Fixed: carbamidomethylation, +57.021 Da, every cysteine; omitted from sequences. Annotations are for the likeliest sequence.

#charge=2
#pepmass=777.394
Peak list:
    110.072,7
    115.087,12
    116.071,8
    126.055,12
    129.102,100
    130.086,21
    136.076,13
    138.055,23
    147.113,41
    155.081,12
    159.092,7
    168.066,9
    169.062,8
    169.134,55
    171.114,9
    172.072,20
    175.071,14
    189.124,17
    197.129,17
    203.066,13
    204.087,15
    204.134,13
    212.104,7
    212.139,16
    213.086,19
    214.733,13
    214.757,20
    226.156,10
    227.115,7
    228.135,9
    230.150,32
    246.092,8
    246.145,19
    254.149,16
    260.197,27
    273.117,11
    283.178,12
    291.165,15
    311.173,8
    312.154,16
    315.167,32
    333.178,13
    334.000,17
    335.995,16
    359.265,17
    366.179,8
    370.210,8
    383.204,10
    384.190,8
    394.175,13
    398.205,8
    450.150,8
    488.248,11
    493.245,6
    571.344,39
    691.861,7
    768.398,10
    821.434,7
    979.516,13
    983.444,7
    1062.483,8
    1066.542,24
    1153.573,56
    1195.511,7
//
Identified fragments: y(1) +K 147.11 | y(2) +L 260.20 | y(3) +V 359.27 | y(5) +PD 571.34 | y(7) +SY 821.43 | y(9) +GT 979.52 | y(10) +S 1066.54 | y(11) +S 1153.57 | y(13)++ +TK 691.86 | b(2) +GN 172.07 | b(3) +T 273.12 | b(5) +KS 488.25 | b(10) 983.44 | b(12) +PD 1195.51 | y(1)-H2O 129.10 | y(1)-NH3 130.09 | b(4)-H2O 383.20 | b(4)-NH3 384.19 | b(11)-H2O 1062.48 | internal PDV 312.15 | immonium Y 136.08
Candidate sequences: {"GNTKSSGTSYPDVLK": "secure"}
Elemental formula: C66H108N18O25
Share of listed intensity explained: 44%
Cleavage: one end was not made by the enzyme

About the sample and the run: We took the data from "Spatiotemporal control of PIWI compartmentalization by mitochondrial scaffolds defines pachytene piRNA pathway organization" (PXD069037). The sample is from Mus musculus. Recorded for this sample: material: testis; genotype: wild type; time: adult; extract: immunoprecipitate. The sample was digested using trypsin. Data were collected on Q Exactive. These are deconvoluted peaks, so an ion of higher charge, the precursor included, can appear at its 1+ m/z.